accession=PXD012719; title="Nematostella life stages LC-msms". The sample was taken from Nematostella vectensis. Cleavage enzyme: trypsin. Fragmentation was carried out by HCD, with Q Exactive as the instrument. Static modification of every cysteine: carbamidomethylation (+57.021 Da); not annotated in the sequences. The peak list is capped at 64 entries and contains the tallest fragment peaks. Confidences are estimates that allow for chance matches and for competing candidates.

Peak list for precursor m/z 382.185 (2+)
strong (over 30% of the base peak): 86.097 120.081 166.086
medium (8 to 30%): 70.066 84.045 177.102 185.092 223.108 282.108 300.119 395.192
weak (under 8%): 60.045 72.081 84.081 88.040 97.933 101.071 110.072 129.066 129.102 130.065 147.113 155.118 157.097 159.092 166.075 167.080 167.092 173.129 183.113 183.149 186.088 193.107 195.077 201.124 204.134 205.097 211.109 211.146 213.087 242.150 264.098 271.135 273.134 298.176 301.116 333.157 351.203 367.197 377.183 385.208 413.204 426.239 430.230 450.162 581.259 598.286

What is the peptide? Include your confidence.
DPSIQGF
Match probability: 0.95

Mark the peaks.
{"y(1)+": 166.086, "y(2)+": 223.108, "b(2)+": 213.087, "b(3)+": 300.119, "b(4)+": 413.204, "b(6)+": 598.286, "y(2)-H2O+": 205.097, "y(3)-H2O+": 333.157, "b(2)-H2O+": 195.077, "b(3)-H2O+": 282.108, "b(4)-H2O+": 395.192, "b(6)-NH3+": 581.259, "a(1)+": 88.040, "a(2)+": 185.092, "a(4)+": 385.208, "internal SI-CO": 173.129, "internal SI-H2O": 183.113, "internal QG": 186.088, "internal SI": 201.124, "internal IQ": 242.150, "internal PSI": 298.176, "S immonium": 60.045, "P immonium": 70.066, "Q-NH3 immonium": 84.045, "L/I immonium": 86.097, "Q immonium": 101.071, "F immonium": 120.081, "y(1)+ isotope": 167.092}

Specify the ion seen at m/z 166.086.
m/z 166.086 represents y(1)+, namely the last residue (F), charge 1+.

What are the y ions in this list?
y1 and y2.

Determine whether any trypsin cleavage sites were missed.
None were missed.